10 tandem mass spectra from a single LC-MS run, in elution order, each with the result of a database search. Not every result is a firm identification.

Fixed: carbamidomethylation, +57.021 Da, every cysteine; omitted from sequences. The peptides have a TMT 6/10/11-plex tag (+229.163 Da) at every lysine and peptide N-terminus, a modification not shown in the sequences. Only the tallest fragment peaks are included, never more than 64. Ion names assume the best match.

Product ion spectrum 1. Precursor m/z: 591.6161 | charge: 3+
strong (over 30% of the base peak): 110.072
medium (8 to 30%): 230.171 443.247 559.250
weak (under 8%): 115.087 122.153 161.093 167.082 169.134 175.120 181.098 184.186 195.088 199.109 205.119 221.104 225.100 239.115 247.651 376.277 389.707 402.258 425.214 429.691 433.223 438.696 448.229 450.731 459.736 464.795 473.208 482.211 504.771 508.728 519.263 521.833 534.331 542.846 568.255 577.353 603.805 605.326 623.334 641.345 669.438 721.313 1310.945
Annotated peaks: no ion series assigned
Candidates, best first: unidentified

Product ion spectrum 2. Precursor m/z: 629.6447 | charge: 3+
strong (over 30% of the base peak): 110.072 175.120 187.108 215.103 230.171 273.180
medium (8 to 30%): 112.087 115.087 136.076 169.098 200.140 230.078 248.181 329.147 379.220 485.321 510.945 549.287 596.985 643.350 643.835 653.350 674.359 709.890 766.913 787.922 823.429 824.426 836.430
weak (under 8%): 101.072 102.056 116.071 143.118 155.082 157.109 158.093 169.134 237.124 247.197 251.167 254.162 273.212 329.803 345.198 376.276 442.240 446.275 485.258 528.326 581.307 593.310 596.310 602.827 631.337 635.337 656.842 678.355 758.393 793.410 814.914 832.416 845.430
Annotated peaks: no ion series assigned
Candidates, best first: no reliable match

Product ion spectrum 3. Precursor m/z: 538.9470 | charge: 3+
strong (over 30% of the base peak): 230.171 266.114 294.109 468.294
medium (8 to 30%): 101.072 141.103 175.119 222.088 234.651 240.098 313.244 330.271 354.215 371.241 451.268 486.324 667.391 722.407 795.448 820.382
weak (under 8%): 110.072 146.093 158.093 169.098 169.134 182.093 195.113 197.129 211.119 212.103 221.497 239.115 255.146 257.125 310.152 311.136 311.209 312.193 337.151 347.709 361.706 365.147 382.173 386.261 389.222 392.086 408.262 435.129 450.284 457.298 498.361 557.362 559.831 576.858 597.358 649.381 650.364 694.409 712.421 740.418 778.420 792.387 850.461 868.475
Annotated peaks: no ion series assigned
Candidates, best first: no confident match

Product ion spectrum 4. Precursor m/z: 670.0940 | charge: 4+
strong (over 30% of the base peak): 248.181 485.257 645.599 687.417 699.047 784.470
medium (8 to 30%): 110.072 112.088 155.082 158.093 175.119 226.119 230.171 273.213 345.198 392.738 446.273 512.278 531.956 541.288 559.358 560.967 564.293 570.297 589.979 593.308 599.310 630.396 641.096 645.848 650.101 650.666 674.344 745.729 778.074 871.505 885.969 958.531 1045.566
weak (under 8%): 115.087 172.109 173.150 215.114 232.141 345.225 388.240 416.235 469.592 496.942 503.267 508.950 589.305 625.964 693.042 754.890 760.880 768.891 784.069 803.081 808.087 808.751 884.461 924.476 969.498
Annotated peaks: no ion series assigned
Candidates, best first: no reliable match

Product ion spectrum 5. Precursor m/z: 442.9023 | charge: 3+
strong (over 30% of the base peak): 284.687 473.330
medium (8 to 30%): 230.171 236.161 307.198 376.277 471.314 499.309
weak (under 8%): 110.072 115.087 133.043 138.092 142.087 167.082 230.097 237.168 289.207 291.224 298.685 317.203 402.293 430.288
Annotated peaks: 376.277 = y1 +K, 473.330 = y2 +P, 237.168 = y2(2+), 317.203 = b1 +S, 430.288 = b2 +I, 499.309 = b3-H3PO4, 289.207 = a1, 402.293 = a2, 133.043 = imm C(cam), 230.171 = cleaved tag
Candidates, best first:
1. SIS(+79.97)PCPK (90%)

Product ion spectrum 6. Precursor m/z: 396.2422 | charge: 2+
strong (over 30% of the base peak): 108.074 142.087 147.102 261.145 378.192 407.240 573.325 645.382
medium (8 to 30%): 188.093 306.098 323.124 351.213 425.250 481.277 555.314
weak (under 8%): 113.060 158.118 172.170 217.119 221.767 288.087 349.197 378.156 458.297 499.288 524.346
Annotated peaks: no ion series assigned
Candidates, best first: unassigned

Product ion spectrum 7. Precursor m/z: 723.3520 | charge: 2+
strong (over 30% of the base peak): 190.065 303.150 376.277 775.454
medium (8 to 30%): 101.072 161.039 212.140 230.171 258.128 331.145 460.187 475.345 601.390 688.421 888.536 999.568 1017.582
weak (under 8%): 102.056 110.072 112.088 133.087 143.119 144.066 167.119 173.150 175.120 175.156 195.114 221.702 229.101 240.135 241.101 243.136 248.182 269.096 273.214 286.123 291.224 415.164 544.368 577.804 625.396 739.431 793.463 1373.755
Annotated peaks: no ion series assigned
Candidates, best first: no confident match

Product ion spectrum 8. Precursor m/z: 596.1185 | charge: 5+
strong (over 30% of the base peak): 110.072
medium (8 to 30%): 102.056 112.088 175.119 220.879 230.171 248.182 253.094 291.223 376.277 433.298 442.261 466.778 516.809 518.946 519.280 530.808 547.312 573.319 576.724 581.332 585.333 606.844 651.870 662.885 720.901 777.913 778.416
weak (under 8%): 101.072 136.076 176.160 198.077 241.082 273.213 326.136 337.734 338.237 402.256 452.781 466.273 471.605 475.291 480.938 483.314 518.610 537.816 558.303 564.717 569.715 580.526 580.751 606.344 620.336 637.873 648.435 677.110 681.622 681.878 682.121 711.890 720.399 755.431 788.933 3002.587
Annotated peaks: no ion series assigned
Candidates, best first: none found

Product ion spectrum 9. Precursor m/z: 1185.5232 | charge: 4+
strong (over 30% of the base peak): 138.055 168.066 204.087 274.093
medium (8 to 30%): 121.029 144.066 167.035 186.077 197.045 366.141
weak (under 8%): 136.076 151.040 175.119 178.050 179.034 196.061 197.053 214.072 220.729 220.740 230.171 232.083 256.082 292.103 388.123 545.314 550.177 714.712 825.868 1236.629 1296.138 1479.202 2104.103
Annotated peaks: no ion series assigned
Candidates, best first: no peptide assigned

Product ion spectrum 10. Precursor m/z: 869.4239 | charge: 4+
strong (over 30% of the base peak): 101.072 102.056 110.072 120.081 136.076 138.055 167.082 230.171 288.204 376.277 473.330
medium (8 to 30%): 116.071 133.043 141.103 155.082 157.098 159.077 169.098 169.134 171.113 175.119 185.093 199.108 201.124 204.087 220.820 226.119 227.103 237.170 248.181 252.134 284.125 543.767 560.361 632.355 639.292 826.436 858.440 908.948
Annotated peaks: no ion series assigned
Candidates, best first: no reliable match

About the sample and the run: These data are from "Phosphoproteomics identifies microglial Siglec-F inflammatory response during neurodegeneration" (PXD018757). Species: Mus musculus. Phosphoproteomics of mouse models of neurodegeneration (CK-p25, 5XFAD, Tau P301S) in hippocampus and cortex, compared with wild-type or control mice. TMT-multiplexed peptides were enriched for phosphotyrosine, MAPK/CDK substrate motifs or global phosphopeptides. Recorded for this sample: method: TMT labelled, phosphopeptide enrichment, LC-MS/MS. Proteins were digested with trypsin. Fragmented using HCD.